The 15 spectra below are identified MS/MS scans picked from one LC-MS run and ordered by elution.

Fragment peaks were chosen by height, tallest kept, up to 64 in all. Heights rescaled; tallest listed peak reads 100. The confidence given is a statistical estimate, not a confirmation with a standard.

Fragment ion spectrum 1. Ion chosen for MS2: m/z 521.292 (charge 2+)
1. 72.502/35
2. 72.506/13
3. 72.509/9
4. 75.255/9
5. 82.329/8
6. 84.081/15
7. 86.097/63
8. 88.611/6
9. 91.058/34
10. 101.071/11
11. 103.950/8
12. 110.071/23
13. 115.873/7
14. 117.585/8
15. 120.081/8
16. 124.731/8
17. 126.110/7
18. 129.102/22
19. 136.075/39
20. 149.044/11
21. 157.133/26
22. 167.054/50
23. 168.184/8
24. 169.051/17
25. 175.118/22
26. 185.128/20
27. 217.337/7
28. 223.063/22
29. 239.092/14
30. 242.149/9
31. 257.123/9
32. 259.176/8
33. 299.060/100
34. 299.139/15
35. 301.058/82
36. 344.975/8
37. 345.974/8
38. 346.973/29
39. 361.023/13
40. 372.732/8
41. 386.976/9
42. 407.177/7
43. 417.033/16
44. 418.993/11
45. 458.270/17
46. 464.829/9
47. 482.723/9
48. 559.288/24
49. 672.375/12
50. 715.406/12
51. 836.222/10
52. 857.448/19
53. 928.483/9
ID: LAGQIQQQR [0.99]
PTMs: none; Chemical formula: C43H76N16O14; Intensity explained: 23%; Bond coverage: 6 of 8; Protein match: Acriflavin resistance protein acrB (acrB, A0A0K2G7X4); Residues: 865-873; Taxon: Nitrospira moscoviensis; Stretches of unproven order: none
Fragment ions: y1 (175.118), y4 (559.288), y5 (672.375), y7 (857.448), y8 (928.483), b2 (185.128), b3 (242.149), a2 (157.133), AGQ internal (257.123), imm. L/I (86.097), imm. Q (101.071)

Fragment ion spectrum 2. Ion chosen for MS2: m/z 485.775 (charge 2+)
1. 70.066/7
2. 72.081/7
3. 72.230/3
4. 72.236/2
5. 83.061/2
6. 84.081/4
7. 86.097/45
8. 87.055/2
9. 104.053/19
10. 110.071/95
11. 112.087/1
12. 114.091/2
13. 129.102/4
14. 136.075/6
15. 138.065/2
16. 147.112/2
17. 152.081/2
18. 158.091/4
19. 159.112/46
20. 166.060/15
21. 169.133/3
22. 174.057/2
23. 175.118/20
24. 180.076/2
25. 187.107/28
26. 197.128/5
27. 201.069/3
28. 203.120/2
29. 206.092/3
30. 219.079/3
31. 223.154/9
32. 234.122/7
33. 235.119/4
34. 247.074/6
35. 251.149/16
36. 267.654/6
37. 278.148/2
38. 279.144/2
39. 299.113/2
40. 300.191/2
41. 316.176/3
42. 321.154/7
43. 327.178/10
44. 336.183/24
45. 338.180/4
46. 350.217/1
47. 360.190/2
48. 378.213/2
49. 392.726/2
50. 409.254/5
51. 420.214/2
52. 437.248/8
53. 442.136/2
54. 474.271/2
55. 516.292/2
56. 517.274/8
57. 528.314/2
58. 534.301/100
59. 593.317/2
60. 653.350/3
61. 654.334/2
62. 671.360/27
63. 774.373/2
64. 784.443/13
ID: SVIHPVYR [0.99]
PTMs: none; Chemical formula: C45H71N13O11; Intensity explained: 81%; Bond coverage: 6 of 7; Protein match: Small ribosomal subunit protein uS17 (rpsQ, A0A0K2G9L5); Residues: 30-37; Taxon: Nitrospira moscoviensis; Stretches of unproven order: S1-V2
Fragment ions: y1 (175.118), y2 (338.180), y5 (671.360), y5++ (336.183), y6 (784.443), y6++ (392.726), b2 (187.107), b3 (300.191), b4 (437.248), b5 (534.301), b5++ (267.654), y1-NH3 (158.091), y2-NH3 (321.154), y4-NH3 (517.274), y5-NH3 (654.334), b5-H2O (516.292), a2 (159.112), a4 (409.254), PV-CO internal (169.133), PV internal (197.128), IH-CO internal (223.154), HP internal (235.119), IH internal (251.149), VIH internal (350.217), PVY internal (360.190), imm. P (70.066), imm. V (72.081), imm. L/I (86.097), imm. H (110.071), imm. R-NH3 (112.087), imm. Y (136.075)

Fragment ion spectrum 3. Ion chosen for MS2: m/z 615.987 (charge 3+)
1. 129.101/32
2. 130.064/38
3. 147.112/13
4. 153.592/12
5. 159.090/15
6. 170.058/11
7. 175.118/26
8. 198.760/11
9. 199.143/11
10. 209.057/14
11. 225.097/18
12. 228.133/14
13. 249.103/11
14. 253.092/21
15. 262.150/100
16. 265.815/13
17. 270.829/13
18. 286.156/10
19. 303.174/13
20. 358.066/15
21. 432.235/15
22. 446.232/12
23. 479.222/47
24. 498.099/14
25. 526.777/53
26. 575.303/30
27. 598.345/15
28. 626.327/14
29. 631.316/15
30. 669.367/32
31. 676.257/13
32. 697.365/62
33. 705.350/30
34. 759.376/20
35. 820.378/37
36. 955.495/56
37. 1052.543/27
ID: TRPSPSAPPPVQAEQQR [0.99]
PTMs: none; Chemical formula: C78H128N26O26; Intensity explained: 41%; Bond coverage: 8 of 16; Protein match: Mannosylglycerate hydrolase MGH1-like glycoside hydrolase domain-containing protein (NITMOv2_0996, A0A0K2G902); Residues: 4-20; Taxon: Nitrospira moscoviensis; Stretches of unproven order: T1-S6, P10-V11, A13-Q15
Fragment ions: y1 (175.118), y2 (303.174), y5 (631.316), y6 (759.376), y8 (955.495), y9 (1052.543), y9++ (526.777), y10++ (575.303), b6 (626.327), b7 (697.365), b9++ (446.232), y2-NH3 (286.156), a7 (669.367)

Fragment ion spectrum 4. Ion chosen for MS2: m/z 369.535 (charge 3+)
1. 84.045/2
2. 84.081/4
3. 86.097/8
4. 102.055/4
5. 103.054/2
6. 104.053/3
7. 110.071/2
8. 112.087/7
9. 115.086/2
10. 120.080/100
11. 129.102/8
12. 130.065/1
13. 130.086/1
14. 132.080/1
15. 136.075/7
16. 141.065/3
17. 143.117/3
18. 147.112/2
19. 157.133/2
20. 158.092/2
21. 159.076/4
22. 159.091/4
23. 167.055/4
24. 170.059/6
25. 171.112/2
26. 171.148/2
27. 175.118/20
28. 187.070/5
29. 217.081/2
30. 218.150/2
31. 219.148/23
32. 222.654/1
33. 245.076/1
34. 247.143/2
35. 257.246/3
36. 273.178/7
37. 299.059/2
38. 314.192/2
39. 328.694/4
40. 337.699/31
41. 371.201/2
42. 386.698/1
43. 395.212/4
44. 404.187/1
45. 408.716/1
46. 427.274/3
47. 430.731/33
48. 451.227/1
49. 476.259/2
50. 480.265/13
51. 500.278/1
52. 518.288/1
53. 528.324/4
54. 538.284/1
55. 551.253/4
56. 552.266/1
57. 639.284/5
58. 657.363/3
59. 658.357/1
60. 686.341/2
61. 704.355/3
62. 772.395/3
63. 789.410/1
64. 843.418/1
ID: FVADETLRR [0.99]
PTMs: none; Chemical formula: C48H79N15O15; Intensity explained: 77%; Bond coverage: 7 of 8; Protein match: Nucleotidyltransferase (NITMOv2_3209, A0A0K2GF74); Residues: 31-39; Taxon: Nitrospira moscoviensis; Stretches of unproven order: L7-R8
Fragment ions: y1 (175.118), y3++ (222.654), y4++ (273.178), y5++ (337.699), y6 (789.410), y6++ (395.212), y7++ (430.731), y8++ (480.265), b2 (247.143), y1-NH3 (158.092), y2-NH3 (314.192), y3-NH3 (427.274), y4-NH3 (528.324), y5-NH3 (657.363), y5-H2O++ (328.694), y6-NH3 (772.395), y6-NH3++ (386.698), a2 (219.148), VA-CO internal (143.117), AD-CO internal (159.076), VA internal (171.112), AD internal (187.070), DE-CO internal (217.081), DE internal (245.076), ETLR internal (500.278), imm. E-H2O (84.045), imm. L/I (86.097), imm. E (102.055), imm. R-NH3 (112.087), imm. F (120.080)

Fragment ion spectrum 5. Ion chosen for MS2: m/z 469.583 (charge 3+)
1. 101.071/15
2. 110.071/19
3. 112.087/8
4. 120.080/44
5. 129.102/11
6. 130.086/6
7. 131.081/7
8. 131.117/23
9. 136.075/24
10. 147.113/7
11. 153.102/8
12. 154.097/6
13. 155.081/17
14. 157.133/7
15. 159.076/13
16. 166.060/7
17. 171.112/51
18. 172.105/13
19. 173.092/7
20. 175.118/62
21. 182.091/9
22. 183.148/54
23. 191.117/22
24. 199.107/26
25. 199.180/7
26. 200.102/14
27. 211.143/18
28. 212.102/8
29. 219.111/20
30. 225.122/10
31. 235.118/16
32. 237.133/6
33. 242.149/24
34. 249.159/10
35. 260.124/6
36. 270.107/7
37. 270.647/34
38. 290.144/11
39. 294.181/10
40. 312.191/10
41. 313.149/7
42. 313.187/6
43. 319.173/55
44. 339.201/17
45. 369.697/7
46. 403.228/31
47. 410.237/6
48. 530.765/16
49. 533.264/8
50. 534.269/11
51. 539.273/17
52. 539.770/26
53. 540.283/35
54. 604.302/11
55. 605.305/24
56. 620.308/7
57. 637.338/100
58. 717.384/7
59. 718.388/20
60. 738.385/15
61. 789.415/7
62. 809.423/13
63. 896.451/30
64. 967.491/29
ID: TPLQASATPHLDR [0.99]
PTMs: none; Chemical formula: C60H99N19O20; Intensity explained: 70%; Bond coverage: 11 of 12; Protein match: Putative 2,3-bisphosphoglycerate-independent phosphoglycerate mutase (apgM, A0A0K2GIS0); Residues: 23-35; Taxon: Nitrospira moscoviensis; Stretches of unproven order: T1-P2
Fragment ions: y1 (175.118), y2 (290.144), y3 (403.228), y4 (540.283), y4++ (270.647), y5 (637.338), y5++ (319.173), y6 (738.385), y6++ (369.697), y7 (809.423), y8 (896.451), y9 (967.491), b2 (199.107), b3 (312.191), y5-NH3 (620.308), y10-H2O++ (539.273), y10-NH3++ (539.770), b3-H2O (294.181), a2 (171.112), AS-CO internal (131.081), AT-H2O internal (155.081), AS internal (159.076), QA-CO internal (172.105), AT internal (173.092), PL-CO internal (183.148), QA internal (200.102), PL internal (211.143), PH internal (235.118), LQ internal (242.149), SAT internal (260.124), LQA internal (313.187), PLQ internal (339.201), PLQA internal (410.237), imm. Q (101.071), imm. H (110.071), imm. R-NH3 (112.087)

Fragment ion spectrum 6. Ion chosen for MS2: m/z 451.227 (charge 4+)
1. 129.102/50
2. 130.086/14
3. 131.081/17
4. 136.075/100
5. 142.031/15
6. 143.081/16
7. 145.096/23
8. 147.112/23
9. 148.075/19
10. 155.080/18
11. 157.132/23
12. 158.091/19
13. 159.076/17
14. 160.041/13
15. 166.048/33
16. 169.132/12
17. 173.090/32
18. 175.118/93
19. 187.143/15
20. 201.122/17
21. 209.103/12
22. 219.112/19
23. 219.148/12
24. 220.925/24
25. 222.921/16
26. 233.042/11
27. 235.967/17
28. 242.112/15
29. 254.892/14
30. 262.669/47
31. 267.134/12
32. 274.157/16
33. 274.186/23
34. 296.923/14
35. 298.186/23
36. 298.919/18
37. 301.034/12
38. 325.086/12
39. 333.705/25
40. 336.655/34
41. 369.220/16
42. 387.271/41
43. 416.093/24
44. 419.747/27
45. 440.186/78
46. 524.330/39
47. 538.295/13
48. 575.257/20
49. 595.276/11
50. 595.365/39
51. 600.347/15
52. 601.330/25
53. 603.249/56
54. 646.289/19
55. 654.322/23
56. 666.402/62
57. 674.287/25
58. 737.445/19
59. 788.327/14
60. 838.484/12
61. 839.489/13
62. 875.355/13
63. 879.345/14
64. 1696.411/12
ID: EGDRYANSATAAAHLVR [0.99]
PTMs: none; Chemical formula: C75H120N26O26; Intensity explained: 56%; Bond coverage: 8 of 16; Protein match: Putative O-methyltransferase, family 2 (NITMOv2_3654, A0A0K2GGH7); Residues: 73-89; Taxon: Nitrospira moscoviensis; Stretches of unproven order: E1-A9
Fragment ions: y1 (175.118), y2 (274.186), y3 (387.271), y4 (524.330), y4++ (262.669), y5 (595.365), y5++ (298.186), y6 (666.402), y6++ (333.705), y7 (737.445), y7++ (369.220), y8 (838.484), y8++ (419.747), y1-NH3 (158.091), b4-H2O (440.186), b5-H2O (603.249), b6-H2O (674.287), b7-H2O (788.327), b8-H2O (875.355), a2 (159.076), AA internal (143.081), AT-CO internal (145.096), AT-H2O internal (155.080), AT internal (173.090), AH internal (209.103), imm. Y (136.075)

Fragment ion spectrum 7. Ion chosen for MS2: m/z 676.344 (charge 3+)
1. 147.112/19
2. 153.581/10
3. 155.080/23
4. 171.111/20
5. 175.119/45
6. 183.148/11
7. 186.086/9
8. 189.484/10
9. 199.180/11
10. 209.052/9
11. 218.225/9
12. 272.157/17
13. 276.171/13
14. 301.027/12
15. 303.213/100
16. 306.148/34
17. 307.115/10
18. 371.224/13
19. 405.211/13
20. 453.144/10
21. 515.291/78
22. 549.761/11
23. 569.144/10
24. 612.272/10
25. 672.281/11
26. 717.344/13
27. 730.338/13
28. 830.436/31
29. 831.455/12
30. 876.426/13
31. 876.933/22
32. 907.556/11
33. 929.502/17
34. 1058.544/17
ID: FKELNEAHEVLSDPDKR [0.99]
PTMs: none; Chemical formula: C88H139N25O30; Intensity explained: 56%; Bond coverage: 9 of 16; Protein match: Chaperone protein DnaJ (dnaJ, A0A0K2GHP4); Residues: 51-67; Taxon: Nitrospira moscoviensis; Stretches of unproven order: F1-K2, L4-H8, S12-D13, P14-D15
Fragment ions: y1 (175.119), y2 (303.213), y4 (515.291), y6 (717.344), y7 (830.436), y8 (929.502), y9 (1058.544), y15++ (876.426), b2 (276.171), b3 (405.211), b9++ (549.761), y15++ iso1 (876.933)

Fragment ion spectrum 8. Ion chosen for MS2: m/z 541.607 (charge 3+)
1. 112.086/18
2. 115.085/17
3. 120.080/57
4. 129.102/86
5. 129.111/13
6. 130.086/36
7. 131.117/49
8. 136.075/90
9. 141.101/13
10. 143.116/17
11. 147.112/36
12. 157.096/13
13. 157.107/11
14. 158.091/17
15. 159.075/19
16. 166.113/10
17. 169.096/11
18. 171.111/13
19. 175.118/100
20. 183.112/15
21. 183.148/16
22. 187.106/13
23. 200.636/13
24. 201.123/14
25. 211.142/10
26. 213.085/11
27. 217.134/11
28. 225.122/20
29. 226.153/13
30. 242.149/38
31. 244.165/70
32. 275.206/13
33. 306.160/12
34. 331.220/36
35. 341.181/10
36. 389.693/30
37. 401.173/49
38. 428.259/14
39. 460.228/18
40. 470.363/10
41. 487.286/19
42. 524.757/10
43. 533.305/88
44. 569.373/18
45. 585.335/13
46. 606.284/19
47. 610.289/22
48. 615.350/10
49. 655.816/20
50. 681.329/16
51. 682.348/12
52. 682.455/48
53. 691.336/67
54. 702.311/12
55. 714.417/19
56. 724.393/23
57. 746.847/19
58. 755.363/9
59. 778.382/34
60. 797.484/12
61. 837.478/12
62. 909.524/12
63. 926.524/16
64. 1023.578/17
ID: LQAVYESLGSEDRR [0.99]
PTMs: none; Chemical formula: C68H111N21O25; Intensity explained: 35%; Bond coverage: 8 of 13; Protein match: FIST C-domain domain-containing protein (NITMOv2_0239, A0A0K2G6V2); Residues: 242-255; Taxon: Nitrospira moscoviensis; Stretches of unproven order: S7-D12
Fragment ions: y1 (175.118), y2 (331.220), y2++ (166.113), y8++ (460.228), y9++ (524.757), y10++ (606.284), y11++ (655.816), y12++ (691.336), y13++ (755.363), b2 (242.149), y1-H2O (157.107), y1-NH3 (158.091), y6-NH3 (702.311), y13-NH3++ (746.847), b2-NH3 (225.122), EDR internal (401.173), imm. R-NH3 (112.086), imm. Y (136.075)

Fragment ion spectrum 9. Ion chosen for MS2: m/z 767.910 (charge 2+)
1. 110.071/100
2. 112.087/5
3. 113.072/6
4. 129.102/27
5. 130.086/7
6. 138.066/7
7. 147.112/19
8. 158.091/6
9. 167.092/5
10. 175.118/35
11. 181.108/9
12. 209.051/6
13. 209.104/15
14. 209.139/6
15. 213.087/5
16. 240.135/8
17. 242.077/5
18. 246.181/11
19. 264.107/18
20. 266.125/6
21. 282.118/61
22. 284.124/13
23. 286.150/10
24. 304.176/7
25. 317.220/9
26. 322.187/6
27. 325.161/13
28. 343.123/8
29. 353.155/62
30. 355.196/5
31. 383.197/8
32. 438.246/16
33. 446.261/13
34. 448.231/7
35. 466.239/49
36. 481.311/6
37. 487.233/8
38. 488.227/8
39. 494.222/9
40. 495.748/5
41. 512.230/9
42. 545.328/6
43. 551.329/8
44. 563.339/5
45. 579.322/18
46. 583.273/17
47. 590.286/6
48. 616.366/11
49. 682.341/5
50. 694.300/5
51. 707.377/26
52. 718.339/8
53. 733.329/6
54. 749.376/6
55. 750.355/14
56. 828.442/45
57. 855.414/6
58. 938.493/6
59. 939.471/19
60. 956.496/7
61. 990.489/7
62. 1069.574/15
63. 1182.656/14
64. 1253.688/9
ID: SGHALLQPDAVEAVK [0.99]
PTMs: none; Chemical formula: C67H111N19O22; Intensity explained: 75%; Bond coverage: 11 of 14; Protein match: hydroxymethylpyrimidine kinase (thiD, A0A0K2G988); Residues: 114-128; Taxon: Nitrospira moscoviensis; Stretches of unproven order: S1-H3, P8-D9
Fragment ions: y1 (147.112), y2 (246.181), y3 (317.220), y4 (446.261), y5 (545.328), y6 (616.366), y8 (828.442), y9 (956.496), y10 (1069.574), y11 (1182.656), y12 (1253.688), b3 (282.118), b4 (353.155), b5 (466.239), b6 (579.322), b7 (707.377), b10 (990.489), b10++ (495.748), y1-H2O (129.102), y1-NH3 (130.086), y9-H2O (938.493), y9-NH3 (939.471), b3-H2O (264.107), b5-H2O (448.231), b10-NH3++ (487.233), a4 (325.161), a5 (438.246), a6 (551.329), HA-CO internal (181.108), HA internal (209.104), PD internal (213.087), GHA internal (266.125), PDA internal (284.124), HAL internal (322.187), PDAVE internal (512.230), imm. H (110.071)

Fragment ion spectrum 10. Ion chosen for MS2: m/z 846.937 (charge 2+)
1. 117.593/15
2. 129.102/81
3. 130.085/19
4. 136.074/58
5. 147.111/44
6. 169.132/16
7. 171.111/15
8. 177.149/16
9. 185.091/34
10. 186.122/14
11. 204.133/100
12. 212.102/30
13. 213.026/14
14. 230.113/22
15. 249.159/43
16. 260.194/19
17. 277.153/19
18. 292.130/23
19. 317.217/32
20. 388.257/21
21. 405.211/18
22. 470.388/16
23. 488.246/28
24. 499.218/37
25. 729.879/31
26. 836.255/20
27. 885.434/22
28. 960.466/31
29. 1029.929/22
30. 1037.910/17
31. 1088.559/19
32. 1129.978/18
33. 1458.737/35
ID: LYQTVKDAQEEAIGK [0.99]
PTMs: none; Chemical formula: C74H121N19O26; Intensity explained: 65%; Bond coverage: 8 of 14; Protein match: Xaa-Pro aminopeptidase (pepP, A0A0K2GFL6); Residues: 263-277; Taxon: Nitrospira moscoviensis; Stretches of unproven order: L1-Y2, T4-V5, D7-E11
Fragment ions: y1 (147.111), y2 (204.133), y3 (317.217), y4 (388.257), y9 (960.466), y10 (1088.559), b2 (277.153), b3 (405.211), y1-H2O (129.102), y1-NH3 (130.085), y2-H2O (186.122), b4-H2O (488.246), a2 (249.159), IG internal (171.111), QT-H2O internal (212.102), QT internal (230.113), YQ internal (292.130), imm. Y (136.074)

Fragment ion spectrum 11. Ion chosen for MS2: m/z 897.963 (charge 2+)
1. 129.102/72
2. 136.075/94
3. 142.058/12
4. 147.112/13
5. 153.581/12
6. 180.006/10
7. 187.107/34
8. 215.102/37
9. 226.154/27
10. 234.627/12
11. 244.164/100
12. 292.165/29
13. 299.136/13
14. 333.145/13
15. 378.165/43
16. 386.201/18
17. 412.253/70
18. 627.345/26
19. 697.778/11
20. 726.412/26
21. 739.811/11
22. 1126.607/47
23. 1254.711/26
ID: DVYYKTEGIVSGAPAPK [0.99]
PTMs: none; Chemical formula: C82H127N19O26; Intensity explained: 85%; Bond coverage: 9 of 16; Protein match: Cytochrome ubiquinol oxidase subunit I (NITMOv2_3643, A0A0K2GGF2); Residues: 53-69; Taxon: Nitrospira moscoviensis; Stretches of unproven order: D1-V2, T6-I9, S11-A13, P14-A15
Fragment ions: y1 (147.112), y2 (244.164), y4 (412.253), y7 (627.345), y8 (726.412), y12 (1126.607), y13 (1254.711), b2 (215.102), b3 (378.165), y1-H2O (129.102), y2-H2O (226.154), a2 (187.107), YK internal (292.165), imm. Y (136.075)

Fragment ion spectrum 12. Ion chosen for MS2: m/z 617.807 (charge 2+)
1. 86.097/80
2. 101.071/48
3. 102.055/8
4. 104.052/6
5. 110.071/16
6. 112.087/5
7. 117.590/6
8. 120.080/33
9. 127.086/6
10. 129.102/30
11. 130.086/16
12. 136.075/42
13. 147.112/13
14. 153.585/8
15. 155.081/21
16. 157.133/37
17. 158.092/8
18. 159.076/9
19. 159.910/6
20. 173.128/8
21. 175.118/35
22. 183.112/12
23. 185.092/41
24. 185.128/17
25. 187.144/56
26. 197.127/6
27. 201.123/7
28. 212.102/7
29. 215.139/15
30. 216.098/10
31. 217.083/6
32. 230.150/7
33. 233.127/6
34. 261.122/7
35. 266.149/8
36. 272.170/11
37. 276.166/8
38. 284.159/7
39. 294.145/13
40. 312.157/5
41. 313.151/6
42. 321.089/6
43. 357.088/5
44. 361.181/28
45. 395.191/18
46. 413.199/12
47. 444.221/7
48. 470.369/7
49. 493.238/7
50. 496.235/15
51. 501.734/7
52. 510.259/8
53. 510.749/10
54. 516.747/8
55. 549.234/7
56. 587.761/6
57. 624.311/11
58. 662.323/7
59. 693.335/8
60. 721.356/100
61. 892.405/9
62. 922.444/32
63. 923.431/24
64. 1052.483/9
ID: (-17.03)-QTVTTPGGTSFR [0.95]
PTMs: cyclisation to pyroglutamate on the N-terminus; Chemical formula: C53H83N15O19; Intensity explained: 40%; Bond coverage: 6 of 11; Protein match: 3-isopropylmalate dehydratase small subunit (leuD, A0A0K2GJQ3); Residues: 147-158; Taxon: Nitrospira moscoviensis; Stretches of unproven order: Q1-V3, T9-F11
Fragment ions: y1 (175.118), y4 (510.259), y6 (624.311), y7 (721.356), y7++ (361.181), b3 (312.157), b4 (413.199), y1-NH3 (158.092), y4-NH3 (493.238), b3-H2O (294.145), b4-H2O (395.191), b5-H2O (496.235), a2 (185.092), a3 (284.159), PGG internal (212.102), GGT internal (216.098), TPGG internal (313.151), imm. Q (101.071), imm. R-NH3 (112.087), imm. F (120.080)

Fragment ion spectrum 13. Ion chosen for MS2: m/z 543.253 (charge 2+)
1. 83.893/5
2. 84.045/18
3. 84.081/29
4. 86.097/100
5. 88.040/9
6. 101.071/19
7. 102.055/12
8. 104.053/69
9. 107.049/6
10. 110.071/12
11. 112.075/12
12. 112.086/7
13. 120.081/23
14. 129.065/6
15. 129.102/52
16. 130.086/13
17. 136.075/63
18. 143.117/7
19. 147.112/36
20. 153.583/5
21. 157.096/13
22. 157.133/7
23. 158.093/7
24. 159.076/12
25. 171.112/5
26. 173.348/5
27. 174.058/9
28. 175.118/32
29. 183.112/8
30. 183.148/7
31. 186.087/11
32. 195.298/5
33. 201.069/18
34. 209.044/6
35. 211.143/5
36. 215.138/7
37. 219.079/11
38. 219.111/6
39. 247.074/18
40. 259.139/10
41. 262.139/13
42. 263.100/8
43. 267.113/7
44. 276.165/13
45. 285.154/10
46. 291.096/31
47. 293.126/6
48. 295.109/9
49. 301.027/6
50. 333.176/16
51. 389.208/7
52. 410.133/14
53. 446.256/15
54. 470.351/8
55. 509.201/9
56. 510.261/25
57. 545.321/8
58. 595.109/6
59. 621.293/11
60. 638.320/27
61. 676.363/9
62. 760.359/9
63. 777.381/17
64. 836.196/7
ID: MDYMVLADK [0.99]
PTMs: none; Chemical formula: C47H76N10O15S2; Intensity explained: 49%; Bond coverage: 7 of 8; Protein match: Biotin synthase (bioB, A0A0K2GA04); Residues: 1-9; Taxon: Nitrospira moscoviensis; Stretches of unproven order: M1-D2
Fragment ions: y1 (147.112), y2 (262.139), y3 (333.176), y4 (446.256), y5 (545.321), y6 (676.363), b2 (247.074), b3 (410.133), y1-H2O (129.102), y1-NH3 (130.086), a2 (219.079), DYMV internal (509.201), imm. K-NH3 (84.081), imm. L/I (86.097), imm. D (88.040), imm. M (104.053), imm. Y (136.075)

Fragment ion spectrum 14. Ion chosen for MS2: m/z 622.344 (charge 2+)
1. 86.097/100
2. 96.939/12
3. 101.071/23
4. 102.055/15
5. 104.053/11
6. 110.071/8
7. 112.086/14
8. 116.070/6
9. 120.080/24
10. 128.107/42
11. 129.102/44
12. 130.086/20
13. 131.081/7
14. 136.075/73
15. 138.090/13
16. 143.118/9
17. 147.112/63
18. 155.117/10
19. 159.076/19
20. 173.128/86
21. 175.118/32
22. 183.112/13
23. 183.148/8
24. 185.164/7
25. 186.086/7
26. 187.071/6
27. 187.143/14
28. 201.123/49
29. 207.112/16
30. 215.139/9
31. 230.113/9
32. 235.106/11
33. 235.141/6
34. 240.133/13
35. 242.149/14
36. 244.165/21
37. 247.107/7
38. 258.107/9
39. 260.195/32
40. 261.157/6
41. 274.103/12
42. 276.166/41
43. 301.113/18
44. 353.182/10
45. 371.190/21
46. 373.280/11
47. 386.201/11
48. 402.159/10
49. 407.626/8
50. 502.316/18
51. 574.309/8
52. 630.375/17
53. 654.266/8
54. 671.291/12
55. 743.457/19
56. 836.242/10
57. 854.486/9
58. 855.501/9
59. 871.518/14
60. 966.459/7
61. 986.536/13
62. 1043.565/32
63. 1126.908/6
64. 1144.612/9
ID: VTGDQLQEILK [0.99]
PTMs: none; Chemical formula: C54H94N14O19; Intensity explained: 60%; Bond coverage: 10 of 10; Protein match: Formate dehydrogenase, gamma subunit (fdsG, A0A0K2GH83); Residues: 143-153; Taxon: Nitrospira moscoviensis; Stretches of unproven order: none
Fragment ions: y1 (147.112), y2 (260.195), y3 (373.280), y4 (502.316), y5 (630.375), y6 (743.457), y7 (871.518), y8 (986.536), y9 (1043.565), y10 (1144.612), b2 (201.123), y1-H2O (129.102), y1-NH3 (130.086), y7-NH3 (854.486), b2-H2O (183.112), b3-H2O (240.133), a2 (173.128), TG-CO internal (131.081), TG internal (159.076), QE-CO internal (230.113), QL internal (242.149), QE internal (258.107), TGD internal (274.103), GDQ internal (301.113), LQE-H2O internal (353.182), LQE internal (371.190), TGDQ internal (402.159), imm. L/I (86.097), imm. Q (101.071), imm. E (102.055)

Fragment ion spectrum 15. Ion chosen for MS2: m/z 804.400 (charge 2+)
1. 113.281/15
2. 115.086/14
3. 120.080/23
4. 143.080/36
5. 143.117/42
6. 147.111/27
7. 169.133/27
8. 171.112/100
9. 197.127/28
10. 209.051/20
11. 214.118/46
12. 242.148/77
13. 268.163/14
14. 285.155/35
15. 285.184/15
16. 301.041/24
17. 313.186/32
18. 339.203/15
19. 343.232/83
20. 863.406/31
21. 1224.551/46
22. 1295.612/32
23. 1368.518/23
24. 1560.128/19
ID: VAAAAFDVFDEEPVK [0.90]
PTMs: none; Chemical formula: C74H110N16O24; Intensity explained: 82%; Bond coverage: 7 of 14; Protein match: D-3-phosphoglycerate dehydrogenase (serA, A0A0K2GHQ9); Residues: 252-266; Taxon: Nitrospira moscoviensis; Stretches of unproven order: V1-A2, F6-V8, F9-E12, P13-V14
Fragment ions: y1 (147.111), y3 (343.232), y7 (863.406), y10 (1224.551), y11 (1295.612), b2 (171.112), b3 (242.148), b4 (313.186), a2 (143.117), AA-CO internal (115.086), AA internal (143.080), PV-CO internal (169.133), PV internal (197.127), AAA internal (214.118), AAAA internal (285.155), imm. F (120.080)

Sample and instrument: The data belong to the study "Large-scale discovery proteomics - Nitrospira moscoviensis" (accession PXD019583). Species sampled: Nitrospira moscoviensis. The sample: run type: fraction series; strain: M-1; genome: NZ_CP011801.1; material: cells; medium: NOB mineral salts medium with nitrite; setting: membrane bioreactor, steady state; extract: soluble protein fraction, high pH reversed-phase fractionated; fraction: high pH fraction 3. Proteins were proteolysed with trypsin. For these measurements the instrument was Q Exactive.